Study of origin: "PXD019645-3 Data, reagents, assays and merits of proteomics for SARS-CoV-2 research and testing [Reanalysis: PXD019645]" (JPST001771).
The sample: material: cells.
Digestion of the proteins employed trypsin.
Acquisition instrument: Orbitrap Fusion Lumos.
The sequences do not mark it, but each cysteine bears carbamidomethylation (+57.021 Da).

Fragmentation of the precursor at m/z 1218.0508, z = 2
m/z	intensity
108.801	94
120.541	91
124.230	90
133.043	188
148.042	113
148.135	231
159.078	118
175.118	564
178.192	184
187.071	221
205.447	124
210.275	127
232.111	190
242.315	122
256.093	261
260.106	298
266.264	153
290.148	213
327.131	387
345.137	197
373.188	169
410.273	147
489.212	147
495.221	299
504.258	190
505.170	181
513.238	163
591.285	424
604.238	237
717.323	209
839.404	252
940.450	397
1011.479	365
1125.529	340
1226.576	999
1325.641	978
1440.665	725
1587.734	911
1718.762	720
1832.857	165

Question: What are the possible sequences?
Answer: DASACVIMFDVTNATTFSNSQR (secure, 99%)

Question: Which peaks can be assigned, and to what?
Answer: {"175.118": "y1 +R", "504.258": "y4 +NSQ", "591.285": "y5 +S", "839.404": "y7 +TF", "940.450": "y8 +T", "1011.479": "y9 +A", "1125.529": "y10 +N", "1226.576": "y11 +T", "1325.641": "y12 +V", "1440.665": "y13 +D", "1587.734": "y14 +F", "1718.762": "y15 +M", "187.071": "b2 +DA", "345.137": "b4 +SA", "505.170": "b5 +C", "604.238": "b6 +V", "717.323": "b7 +I", "373.188": "y3-NH3", "256.093": "b3-H2O", "327.131": "b4-H2O", "159.078": "a2", "232.111": "int. CV-CO", "260.106": "int. CV", "133.043": "immonium C(cam)"}

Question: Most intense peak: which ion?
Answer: You are looking at y11 at m/z 1226.576, which corresponds to the last 11 residues (TNATTFSNSQR), charge 1+.